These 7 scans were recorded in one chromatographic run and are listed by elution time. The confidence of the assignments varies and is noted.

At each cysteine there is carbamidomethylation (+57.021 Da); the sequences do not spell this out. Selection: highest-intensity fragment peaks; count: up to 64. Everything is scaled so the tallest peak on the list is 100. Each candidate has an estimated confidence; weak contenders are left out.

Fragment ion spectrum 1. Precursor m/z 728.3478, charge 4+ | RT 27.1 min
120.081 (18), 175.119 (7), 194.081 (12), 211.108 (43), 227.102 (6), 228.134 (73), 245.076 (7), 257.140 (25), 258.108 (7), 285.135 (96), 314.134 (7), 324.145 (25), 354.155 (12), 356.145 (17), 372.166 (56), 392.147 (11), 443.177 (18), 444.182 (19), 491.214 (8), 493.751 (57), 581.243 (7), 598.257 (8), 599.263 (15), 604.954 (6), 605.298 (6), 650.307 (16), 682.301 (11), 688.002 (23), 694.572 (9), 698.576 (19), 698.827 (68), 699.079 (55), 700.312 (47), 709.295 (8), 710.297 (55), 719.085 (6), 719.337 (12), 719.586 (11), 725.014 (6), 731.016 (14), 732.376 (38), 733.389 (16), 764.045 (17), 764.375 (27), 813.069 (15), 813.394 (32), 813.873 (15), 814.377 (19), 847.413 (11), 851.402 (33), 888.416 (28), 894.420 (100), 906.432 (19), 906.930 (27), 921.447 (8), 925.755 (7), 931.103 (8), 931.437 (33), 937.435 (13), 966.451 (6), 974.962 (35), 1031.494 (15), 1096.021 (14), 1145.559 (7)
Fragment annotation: 175.119 is y1 +R, 732.376 is y6, 847.413 is y7 +D, 813.873 is y13 2+, 906.432 is y15 2+ +GK, 974.962 is y16 2+ +H, 650.307 is y16 3+, 1096.021 is y18 2+ +EI, 731.016 is y18 3+, 1145.559 is y19 2+ +V, 764.045 is y19 3+, 813.069 is y20 3+ +F, 851.402 is y21 3+ +D, 894.420 is y22 3+ +E, 228.134 is b2 +VQ, 1031.494 is b17 2+, 688.002 is b17 3+, 966.451 is y16-NH3 2+, 211.108 is b2-NH3, 392.147 is EDF internal, 491.214 is EDFV internal, 120.081 is F immonium, 764.375 is y19 3+ 13C, 814.377 is y13 2+ 13C, 906.930 is y15 2+ 13C
Plausible peptides: {"VQEDFVEIHGKHNERQDDHGYISR as its M+2 isotope": 0.90}
Elemental formula: C124H186N40O42
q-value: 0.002
Protein match: Alpha-crystallin A chain (CRYAA, P02470)
Measured neutral mass: 2909.362 Da (M+2 peak)
Residues whose order the peaks leave open: V1-Q2, E7-I8, G10-K11, H12-D17, H19-S23

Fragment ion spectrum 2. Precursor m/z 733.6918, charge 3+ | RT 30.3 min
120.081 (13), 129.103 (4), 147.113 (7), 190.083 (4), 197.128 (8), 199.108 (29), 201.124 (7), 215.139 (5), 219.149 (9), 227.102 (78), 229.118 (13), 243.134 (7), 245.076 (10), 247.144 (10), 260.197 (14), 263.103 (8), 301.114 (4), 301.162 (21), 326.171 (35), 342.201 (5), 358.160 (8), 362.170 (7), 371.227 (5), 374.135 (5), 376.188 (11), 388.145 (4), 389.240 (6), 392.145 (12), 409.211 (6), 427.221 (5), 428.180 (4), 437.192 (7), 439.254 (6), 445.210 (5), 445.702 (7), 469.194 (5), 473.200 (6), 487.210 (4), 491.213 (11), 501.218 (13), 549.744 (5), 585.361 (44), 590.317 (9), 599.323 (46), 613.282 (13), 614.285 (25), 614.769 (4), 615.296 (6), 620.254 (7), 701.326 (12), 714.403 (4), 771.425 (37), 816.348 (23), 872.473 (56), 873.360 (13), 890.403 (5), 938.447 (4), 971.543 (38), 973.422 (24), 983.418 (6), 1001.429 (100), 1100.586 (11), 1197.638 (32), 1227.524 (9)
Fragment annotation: 147.113 is y1 +K, 260.197 is y2 +L, 389.240 is y3 +E, 585.361 is y5 +PV, 714.403 is y6 +E, 771.425 is y7 +G, 872.473 is y8 +T, 971.543 is y9 +V, 1100.586 is y10 +E, 1197.638 is y11 +P, 599.323 is y11 2+, 301.162 is b3 +GSR, 614.285 is b6 +PSE, 701.326 is b7 +S, 816.348 is b8 +N(+0.98), 437.192 is b9 2+ +G, 1001.429 is b10 +Q, 501.218 is b10 2+, 549.744 is b11 2+ +P, 1227.524 is b12 +E, 129.103 is y1-H2O, 371.227 is y3-H2O, 590.317 is y11-H2O 2+, 428.180 is b9-H2O 2+, 983.418 is b10-H2O, 197.128 is PV internal, 199.108 is PE-CO internal, 201.124 is VT internal, 215.139 is EL-CO internal, 227.102 is PE internal, 229.118 is EV internal, 243.134 is EL internal, 301.114 is N(+0.98)GQ internal, 326.171 is PEV internal, 342.201 is VEL internal, 388.145 is SN(+0.98)GQ internal, 427.221 is PEVT internal, 439.254 is PVEL internal, 613.282 is PEVTGE internal
Plausible peptides: {"GSRPSESN(+0.98)GQPEVTGEPVELK as its M+1 isotope": 0.90}
Elemental formula: C91H148N26O37
Protein match: Lens fiber major intrinsic protein (MIP, P06624)
Measured neutral mass: 2198.054 Da (M+1 peak)
Residues whose order the peaks leave open: G1-R3, P4-E6, P17-V18

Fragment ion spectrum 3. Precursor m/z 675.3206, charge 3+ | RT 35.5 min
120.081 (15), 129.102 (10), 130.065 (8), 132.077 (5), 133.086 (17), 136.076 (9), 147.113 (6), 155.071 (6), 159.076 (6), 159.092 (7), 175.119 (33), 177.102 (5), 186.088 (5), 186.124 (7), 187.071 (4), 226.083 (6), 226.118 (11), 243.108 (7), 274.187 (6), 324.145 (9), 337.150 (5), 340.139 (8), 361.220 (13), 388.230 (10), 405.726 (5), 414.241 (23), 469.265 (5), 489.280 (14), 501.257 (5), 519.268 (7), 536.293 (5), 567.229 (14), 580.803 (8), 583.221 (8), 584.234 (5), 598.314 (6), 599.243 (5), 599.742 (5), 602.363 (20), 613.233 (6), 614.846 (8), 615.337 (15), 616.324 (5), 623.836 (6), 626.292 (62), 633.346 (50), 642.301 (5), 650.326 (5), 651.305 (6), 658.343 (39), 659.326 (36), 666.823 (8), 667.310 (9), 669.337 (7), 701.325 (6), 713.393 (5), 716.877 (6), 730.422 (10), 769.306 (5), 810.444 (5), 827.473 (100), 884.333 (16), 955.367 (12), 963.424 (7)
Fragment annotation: 175.119 is y1 +R, 274.187 is y2 +V, 361.220 is y3 +S, 489.280 is y4 +Q, 602.363 is y5 +L, 730.422 is y6 +Q, 827.473 is y7 +P, 414.241 is y7 2+, 324.145 is b2 +HW, 567.229 is b4 +NE, 769.306 is b5 +W(+15.99), 884.333 is b6 +D, 955.367 is b7 +A, 599.243 is b9 2+ +NQ, 713.393 is y6-NH3, 810.444 is y7-NH3, 405.726 is y7-NH3 2+, 469.265 is y8-H2O 2+, 159.092 is W immonium, 599.742 is b9 2+ 13C
Plausible peptides: {"HWNEW(+15.99)DANQPQLQSVR": 0.60, "HW(+15.99)NEWDANQPQLQSVR": 0.10, "H(+15.99)WNEWDANQPQLQSVR": 0.05}
The fragments leave the site open.
Measured neutral mass: 2022.940 Da

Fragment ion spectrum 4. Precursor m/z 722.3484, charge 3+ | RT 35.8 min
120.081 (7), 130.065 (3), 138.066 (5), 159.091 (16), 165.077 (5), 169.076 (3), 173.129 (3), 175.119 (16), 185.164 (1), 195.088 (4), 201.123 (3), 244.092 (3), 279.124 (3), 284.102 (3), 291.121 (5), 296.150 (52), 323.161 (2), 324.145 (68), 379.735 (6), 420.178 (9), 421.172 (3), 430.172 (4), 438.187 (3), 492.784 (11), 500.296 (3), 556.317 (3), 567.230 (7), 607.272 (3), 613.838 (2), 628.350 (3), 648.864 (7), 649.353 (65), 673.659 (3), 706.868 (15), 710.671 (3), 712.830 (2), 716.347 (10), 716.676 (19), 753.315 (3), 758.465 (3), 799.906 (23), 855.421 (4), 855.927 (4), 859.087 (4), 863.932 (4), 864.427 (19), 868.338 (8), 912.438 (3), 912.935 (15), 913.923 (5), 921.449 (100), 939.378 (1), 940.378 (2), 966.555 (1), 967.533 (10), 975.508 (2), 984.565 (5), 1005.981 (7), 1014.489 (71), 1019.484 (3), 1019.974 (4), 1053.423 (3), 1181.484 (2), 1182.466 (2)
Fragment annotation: 175.119 is y1 +R, 758.465 is y6, 379.735 is y6 2+, 984.565 is y8 +PQ(+0.98), 492.784 is y8 2+, 613.838 is y10 2+ +NQ, 649.353 is y11 2+ +A, 706.868 is y12 2+ +D, 799.906 is y13 2+ +W, 864.427 is y14 2+ +E, 921.449 is y15 2+ +N, 1014.489 is y16 2+ +W, 324.145 is b2 +HW, 438.187 is b3 +N, 567.230 is b4 +E, 753.315 is b5 +W, 868.338 is b6 +D, 939.378 is b7 +A, 1053.423 is b8 +N, 1181.484 is b9 +Q, 500.296 is y4-NH3, 628.350 is y5-NH3, 966.555 is y8-H2O, 967.533 is y8-NH3, 855.421 is y14-H2O 2+, 855.927 is y14-NH3 2+, 912.438 is y15-H2O 2+, 912.935 is y15-NH3 2+, 1005.981 is y16-NH3 2+, 420.178 is b3-H2O, 296.150 is a2, 716.347 is precursor-H2O 3+, 716.676 is precursor-NH3 3+, 244.092 is NE internal, 430.172 is WNE internal, 159.091 is W immonium, 940.378 is b7 13C
Plausible peptides: {"HWNEWDANQPQ(+0.98)LQSVRR": 0.95}
Elemental formula: C94H137N31O29
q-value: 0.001
Protein match: Beta-crystallin B3 (CRYBB3, P19141)
Measured neutral mass: 2164.023 Da
Residues whose order the peaks leave open: P10-Q11, L12-R16

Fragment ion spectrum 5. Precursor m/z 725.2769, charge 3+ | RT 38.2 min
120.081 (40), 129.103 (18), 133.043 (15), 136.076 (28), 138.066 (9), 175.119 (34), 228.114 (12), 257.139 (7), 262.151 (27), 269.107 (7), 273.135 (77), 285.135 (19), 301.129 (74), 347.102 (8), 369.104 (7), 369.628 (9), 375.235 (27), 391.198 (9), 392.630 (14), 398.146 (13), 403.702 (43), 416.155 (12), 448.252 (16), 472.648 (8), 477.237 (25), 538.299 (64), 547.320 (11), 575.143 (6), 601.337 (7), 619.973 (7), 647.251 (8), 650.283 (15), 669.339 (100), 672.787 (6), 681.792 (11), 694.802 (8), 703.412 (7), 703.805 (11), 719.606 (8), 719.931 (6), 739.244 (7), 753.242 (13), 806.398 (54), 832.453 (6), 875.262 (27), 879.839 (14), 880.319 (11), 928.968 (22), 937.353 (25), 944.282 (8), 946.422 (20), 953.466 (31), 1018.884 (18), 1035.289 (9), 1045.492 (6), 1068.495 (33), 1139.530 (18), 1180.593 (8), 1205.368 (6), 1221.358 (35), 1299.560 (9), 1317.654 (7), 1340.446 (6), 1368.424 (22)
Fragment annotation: 175.119 is y1 +R, 262.151 is y2 +S, 375.235 is y3 +L, 538.299 is y4 +Y, 669.339 is y5 +M, 806.398 is y6 +H, 403.702 is y6 2+, 953.466 is y7 +F, 477.237 is y7 2+, 1068.495 is y8 +D, 1139.530 is y9 +A, 1299.560 is y10 +C, 650.283 is y10 2+, 879.839 is y14 2+, 937.353 is y15 2+ +D, 1018.884 is y16 2+ +Y, 301.129 is b2 +HY, 416.155 is b3 +D, 875.262 is b7, 1035.289 is b8 +C, 1221.358 is b10 +AD, 1368.424 is b11 +F, 753.242 is b12 2+ +H, 398.146 is b3-H2O, 273.135 is a2, 719.606 is precursor-NH3 3+, 257.139 is FH-CO internal, 269.107 is HM internal, 285.135 is FH internal, 347.102 is DCA internal, 120.081 is F immonium, 133.043 is C(cam) immonium, 136.076 is Y immonium
Plausible peptides: {"HYDSD(-18.01)CDCADFHMYLSR": 0.35, "HYDSDCD(-18.01)CADFHMYLSR": 0.35, "HYDS(-18.01)DCDCADFHMYLSR": 0.20}
The fragments leave the site open.
Protein match: Gamma-crystallin S (CRYGS, P06504)
Measured neutral mass: 2172.809 Da

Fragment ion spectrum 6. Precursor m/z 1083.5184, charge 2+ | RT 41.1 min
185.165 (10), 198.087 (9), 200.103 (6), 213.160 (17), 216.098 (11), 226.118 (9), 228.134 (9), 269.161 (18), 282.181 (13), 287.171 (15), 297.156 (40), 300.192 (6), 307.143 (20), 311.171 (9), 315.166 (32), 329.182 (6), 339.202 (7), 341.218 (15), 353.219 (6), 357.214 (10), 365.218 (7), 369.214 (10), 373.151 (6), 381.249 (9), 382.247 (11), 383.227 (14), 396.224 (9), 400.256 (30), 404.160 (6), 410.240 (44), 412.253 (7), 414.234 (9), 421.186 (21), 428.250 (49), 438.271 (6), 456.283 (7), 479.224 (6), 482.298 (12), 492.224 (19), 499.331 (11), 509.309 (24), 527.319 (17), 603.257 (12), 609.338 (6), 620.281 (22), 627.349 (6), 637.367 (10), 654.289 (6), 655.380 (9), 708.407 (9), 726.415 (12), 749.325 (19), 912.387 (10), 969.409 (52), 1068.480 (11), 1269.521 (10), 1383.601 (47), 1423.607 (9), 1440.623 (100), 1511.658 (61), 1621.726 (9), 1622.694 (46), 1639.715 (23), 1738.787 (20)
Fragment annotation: 307.143 is y2 +CK, 421.186 is y3 +N, 492.224 is y4 +A, 620.281 is y5 +Q, 749.325 is y6 +E, 912.387 is y7 +Y, 969.409 is y8 +G, 1068.480 is y9 +V, 1383.601 is y11 +PW(+31.99), 1440.623 is y12 +G, 1511.658 is y13 +A, 1639.715 is y14 +Q, 1738.787 is y15 +V, 216.098 is b3 +AGS, 315.166 is b4 +V, 428.250 is b5 +L, 527.319 is b6 +V, 655.380 is b7 +Q, 726.415 is b8 +A, 404.160 is y3-NH3, 603.257 is y5-NH3, 1269.521 is y10-NH3, 1423.607 is y12-NH3, 1622.694 is y14-NH3, 198.087 is b3-H2O, 297.156 is b4-H2O, 410.240 is b5-H2O, 509.309 is b6-H2O, 637.367 is b7-H2O, 708.407 is b8-H2O, 287.171 is a4, 400.256 is a5, 185.165 is VL-CO internal, 200.103 is QA internal, 213.160 is VL internal, 226.118 is AGP internal, 228.134 is VQ internal, 282.181 is SVL-H2O internal, 300.192 is SVL internal, 341.218 is LVQ internal, 357.214 is GSVL internal, 373.151 is GPW(+31.99) internal, 412.253 is LVQA internal
Plausible peptides: {"AGSVLVQAGPW(+31.99)VGYEQANCK": 0.90}
Elemental formula: C94H144N26O31S
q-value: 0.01
Protein match: Beta-crystallin B2 (CRYBB2, P02522)
Measured neutral mass: 2165.022 Da
Residues whose order the peaks leave open: A1-S3, P10-W11, C19-K20

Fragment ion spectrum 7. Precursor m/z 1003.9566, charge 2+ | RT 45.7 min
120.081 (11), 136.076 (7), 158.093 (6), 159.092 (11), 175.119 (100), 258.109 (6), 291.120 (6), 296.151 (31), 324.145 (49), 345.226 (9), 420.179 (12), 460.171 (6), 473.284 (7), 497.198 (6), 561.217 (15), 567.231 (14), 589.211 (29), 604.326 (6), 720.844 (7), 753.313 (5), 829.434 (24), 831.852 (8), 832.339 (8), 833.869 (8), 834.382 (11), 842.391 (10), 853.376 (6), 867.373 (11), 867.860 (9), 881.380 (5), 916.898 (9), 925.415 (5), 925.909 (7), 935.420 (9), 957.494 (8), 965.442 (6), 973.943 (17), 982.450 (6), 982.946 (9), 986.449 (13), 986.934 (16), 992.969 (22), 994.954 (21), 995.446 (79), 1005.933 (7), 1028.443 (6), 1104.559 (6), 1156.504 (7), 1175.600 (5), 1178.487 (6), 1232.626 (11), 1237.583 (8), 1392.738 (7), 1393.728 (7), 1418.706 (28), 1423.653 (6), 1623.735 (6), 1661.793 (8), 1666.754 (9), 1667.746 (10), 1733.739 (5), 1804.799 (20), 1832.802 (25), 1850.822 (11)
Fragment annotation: 175.119 is y1 +R, 345.226 is y3 +AV, 473.284 is y4 +Q, 604.326 is y5 +M, 829.434 is y7 +PQ, 957.494 is y8 +Q, 1104.559 is y9 +F, 1175.600 is y10 +A, 1232.626 is y11 +G, 1418.706 is y12 +W, 842.391 is y14 2+ +NE(+21.98), 935.420 is y15 2+ +W, 324.145 is b2 +HW, 589.211 is b4 +NE(+21.98), 1178.487 is b9, 831.852 is b13 2+, 1733.739 is b14 +A, 867.373 is b14 2+, 1832.802 is b15 +V, 916.898 is b15 2+, 158.093 is y1-NH3, 1666.754 is y14-NH3, 833.869 is y14-NH3 2+, 420.179 is b3-H2O, 296.151 is a2, 561.217 is a4, 1804.799 is a15, 994.954 is precursor-H2O 2+, 995.446 is precursor-NH3 2+, 120.081 is F immonium, 159.092 is W immonium, 1667.746 is y14-NH3 13C
Plausible peptides: {"HWNEWGAFQPQMQAVR, carrying a sodium ion in place of a proton (+21.982 Da) at an undetermined site": 0.90}
Protein match: Beta-crystallin B1 (CRYBB1, P07318)
Measured neutral mass: 2005.899 Da

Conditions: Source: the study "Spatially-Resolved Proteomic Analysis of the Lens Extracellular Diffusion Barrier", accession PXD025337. Sample origin: Bos taurus. The study characterises proteins that may form the extracellular diffusion barrier in the bovine lens. Three regions of the lens cortex, defined by dye penetration, were isolated by laser capture microdissection. Soluble and insoluble protein fractions from each region were compared by quantitative proteomics. Experimental condition: material: lens cortex (laser capture microdissected). Cleaved with trypsin. Instrument = Q Exactive Plus; fragmentation = HCD.